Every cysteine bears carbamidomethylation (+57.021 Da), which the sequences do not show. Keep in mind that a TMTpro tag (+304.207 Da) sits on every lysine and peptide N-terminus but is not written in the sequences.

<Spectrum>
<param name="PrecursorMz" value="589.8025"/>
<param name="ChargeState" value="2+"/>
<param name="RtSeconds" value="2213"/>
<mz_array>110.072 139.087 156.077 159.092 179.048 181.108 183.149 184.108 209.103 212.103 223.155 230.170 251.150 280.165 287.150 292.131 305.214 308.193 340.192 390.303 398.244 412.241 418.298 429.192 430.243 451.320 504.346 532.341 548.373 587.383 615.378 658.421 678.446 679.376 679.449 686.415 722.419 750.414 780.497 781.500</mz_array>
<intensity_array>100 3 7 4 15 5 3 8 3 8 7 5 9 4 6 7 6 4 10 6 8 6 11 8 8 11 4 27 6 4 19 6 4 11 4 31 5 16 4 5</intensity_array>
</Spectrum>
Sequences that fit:
#1 INM[+15.9949]AHLC (prob. 99%)
Calculated monoisotopic mass: 1177.5908 Da
Explained intensity: 70%
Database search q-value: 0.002
Cleavage: one end was not made by the enzyme
Residues whose order the peaks leave open: none
Peaks accounted for:
ion	m/z
Imm-H	110.072
y1	179.048
int(AH-CO)	181.108
int(AH)	209.103
int(HL-CO)	223.155
int(HL)	251.150
y2	292.131
whole tag	305.214
a1	390.303
b1	418.298
y3	429.192
a2	504.346
b2	532.341
b3-CH4SO	615.378
b3	679.376
b4-CH4SO	686.415
a4	722.419
b4	750.414

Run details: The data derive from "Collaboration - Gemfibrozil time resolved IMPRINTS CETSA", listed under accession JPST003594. The sample material stems from Homo sapiens. Conditions of this sample: strain: PC3; fraction: 8. The proteins underwent trypsin digestion. Note that the data were acquired on Q Exactive with HCD fragmentation.